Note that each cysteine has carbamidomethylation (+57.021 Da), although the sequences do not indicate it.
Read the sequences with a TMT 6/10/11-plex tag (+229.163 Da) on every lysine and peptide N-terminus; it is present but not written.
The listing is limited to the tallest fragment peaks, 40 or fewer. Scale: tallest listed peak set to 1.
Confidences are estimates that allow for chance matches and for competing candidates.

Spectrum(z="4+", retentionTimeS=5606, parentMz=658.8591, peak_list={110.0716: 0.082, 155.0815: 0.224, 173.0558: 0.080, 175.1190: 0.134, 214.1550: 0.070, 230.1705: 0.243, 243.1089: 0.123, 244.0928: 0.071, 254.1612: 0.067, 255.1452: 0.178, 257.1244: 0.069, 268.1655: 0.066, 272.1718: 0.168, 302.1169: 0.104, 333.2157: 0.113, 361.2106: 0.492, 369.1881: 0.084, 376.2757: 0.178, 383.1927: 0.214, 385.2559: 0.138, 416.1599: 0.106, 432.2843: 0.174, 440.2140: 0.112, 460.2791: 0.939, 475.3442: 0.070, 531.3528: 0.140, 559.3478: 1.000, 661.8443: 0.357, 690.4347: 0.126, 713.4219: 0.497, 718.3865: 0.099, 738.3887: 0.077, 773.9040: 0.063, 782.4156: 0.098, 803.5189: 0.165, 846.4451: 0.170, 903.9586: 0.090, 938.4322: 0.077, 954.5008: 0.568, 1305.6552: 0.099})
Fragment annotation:
155.0815: internal PG
173.0558: internal DG
175.1190: y1
230.1705: tag ion
244.0928: internal DGA
254.1612: y2-H2O
255.1452: y2-NH3
257.1244: internal QQ
268.1655: internal PGL
272.1718: y2
333.2157: a1
361.2106: b1
369.1881: internal PRD
383.1927: internal PGLD
385.2559: y3
432.2843: a2
440.2140: internal PGLDG
460.2791: b2
531.3528: a3
559.3478: b3
661.8443: y11++
713.4219: b5
718.3865: y12++
773.9040: y13-NH3++
782.4156: y13++
846.4451: y15++
903.9586: y16++
954.5008: y8
1305.6552: y11-NH3
Candidates:
1. MVVPGLDGAQIPRDPSQQELPR - secure
PTMs: only the fixed ones
Molecular formula: C111[13C]4H191N32[15N]O35S
Intensity explained: 85%
Cleavages seen: 13 of 21
Protein's organism: Homo sapiens
Observed mass: 2631.407 Da
Order not fixed by the main ion series: P4-G5, G8-A9, P12-D14, P15-E19

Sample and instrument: Species of origin: Homo sapiens. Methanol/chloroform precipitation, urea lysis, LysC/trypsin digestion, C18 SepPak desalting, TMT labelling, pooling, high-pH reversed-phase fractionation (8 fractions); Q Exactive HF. Sample details: run type: fraction series; material: cells; fraction: 5. Proteins were digested with trypsin. Acquisition: HCD on Q Exactive HF.